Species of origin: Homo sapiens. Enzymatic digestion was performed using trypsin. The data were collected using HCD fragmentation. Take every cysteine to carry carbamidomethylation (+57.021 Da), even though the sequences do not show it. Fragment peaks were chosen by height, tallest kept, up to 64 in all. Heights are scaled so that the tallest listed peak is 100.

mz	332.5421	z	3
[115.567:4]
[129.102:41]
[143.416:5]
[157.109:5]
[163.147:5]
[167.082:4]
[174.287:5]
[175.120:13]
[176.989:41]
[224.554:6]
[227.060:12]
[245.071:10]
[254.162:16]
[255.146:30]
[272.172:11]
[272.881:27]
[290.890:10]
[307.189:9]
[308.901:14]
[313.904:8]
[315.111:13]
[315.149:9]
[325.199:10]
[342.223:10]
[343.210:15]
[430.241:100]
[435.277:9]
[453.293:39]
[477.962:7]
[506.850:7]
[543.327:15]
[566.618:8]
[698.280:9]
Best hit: RPAKLSAPR
Confidence in the match: 0.99
Molecular formula: C43H78N16O11
Mass error: +0.9 ppm
Matched intensity: 50%
Protein: MOB kinase activator 3C (MOB3C, Q70IA8)
Order not shown by the fragments: R1-P2
Fragment matches: 157.109 [y1-18] | 175.120 [y1] | 254.162 [b2] | 255.146 [y2-17] | 272.172 [y2] | 307.189 [b3-18] | 325.199 [b3] | 343.210 [y3] | 430.241 [y4] | 453.293 [b4] | 543.327 [y5]